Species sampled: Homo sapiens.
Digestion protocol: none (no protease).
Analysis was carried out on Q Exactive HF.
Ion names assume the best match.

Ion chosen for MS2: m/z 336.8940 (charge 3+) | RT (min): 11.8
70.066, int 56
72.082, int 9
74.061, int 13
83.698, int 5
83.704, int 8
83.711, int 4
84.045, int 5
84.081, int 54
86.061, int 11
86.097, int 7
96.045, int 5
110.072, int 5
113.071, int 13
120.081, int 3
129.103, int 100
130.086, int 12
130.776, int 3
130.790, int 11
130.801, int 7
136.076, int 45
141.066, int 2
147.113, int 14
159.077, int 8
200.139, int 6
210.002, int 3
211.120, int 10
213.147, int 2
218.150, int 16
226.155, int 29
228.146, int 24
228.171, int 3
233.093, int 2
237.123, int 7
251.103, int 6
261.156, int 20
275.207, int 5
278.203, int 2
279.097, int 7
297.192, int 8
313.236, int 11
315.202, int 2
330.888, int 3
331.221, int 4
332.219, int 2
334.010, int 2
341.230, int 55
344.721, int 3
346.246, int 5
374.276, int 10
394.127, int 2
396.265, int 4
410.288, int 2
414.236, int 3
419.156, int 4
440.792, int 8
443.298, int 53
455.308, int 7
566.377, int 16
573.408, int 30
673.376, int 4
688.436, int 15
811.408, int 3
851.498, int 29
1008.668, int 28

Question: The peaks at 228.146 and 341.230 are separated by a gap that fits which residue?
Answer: The residue mass of leucine or isoleucine (L/I) is 113.084, which matches the gap of 113.084.

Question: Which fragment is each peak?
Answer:
  147.113 y1+
  74.061 y1++
  218.150 y2+
  346.246 y3+
  443.298 y4+
  228.146 b2+
  341.230 b3+
  566.377 b5+
  332.219 b6++
  396.265 b7++
  129.103 y1-H2O+
  130.086 y1-NH3+
  200.139 y2-H2O+
  211.120 b2-NH3+
  313.236 a3+
  330.888 parent-H2O+++
  331.221 parent-NH3+++
  1008.668 parent+
  297.192 internal-PKA
  70.066 P immonium
  84.081 K-NH3 immonium
  86.097 L/I immonium

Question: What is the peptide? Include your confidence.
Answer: ARLPKPKAK (firm)
Further peaks fit a co-eluting peptide: GTYDAKVKK (3+), giving b2+ 159.077, y2+ 275.207, y3+ 374.276, y5+ 573.408, y6+ 688.436, y7+ 851.498